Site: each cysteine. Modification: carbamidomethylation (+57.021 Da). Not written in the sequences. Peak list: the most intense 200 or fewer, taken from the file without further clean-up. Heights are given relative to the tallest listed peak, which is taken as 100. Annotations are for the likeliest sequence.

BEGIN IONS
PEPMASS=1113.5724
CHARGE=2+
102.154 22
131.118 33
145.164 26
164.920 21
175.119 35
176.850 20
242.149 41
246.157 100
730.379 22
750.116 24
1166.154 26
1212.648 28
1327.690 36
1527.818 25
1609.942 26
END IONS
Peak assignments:
175.119  y1
246.157  y2
730.379  y7
1212.648  y12
1327.690  y13
1527.818  y15
242.149  b2
Peptide call: LQDGGLDTVDANLALGQAIDAR (90%)
Modifications: none; Calculated mass: 2225.1288 Da; Bond coverage: 7 of 21; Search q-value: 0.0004; Protein's organism: Cupriavidus necator; Measured neutral mass: 2225.130 Da; Stretches of unproven order: L1-Q2, D3-D7, T8-V9, A11-L15, G16-D20

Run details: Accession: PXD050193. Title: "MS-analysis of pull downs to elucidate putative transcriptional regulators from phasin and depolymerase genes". Material from Cupriavidus necator H16 was analysed. The sample: strain: Re2058/pCB113 (derived from H16); material: promoter pull-down eluate from crude protein extract; medium: mineral salts medium with canola oil and urea; treatment: promoter DNA pull-down. Protease: trypsin. The peptides were measured on Q Exactive HF. Fragment m/z values are singly charged equivalents where a charge could be assigned, and as recorded otherwise.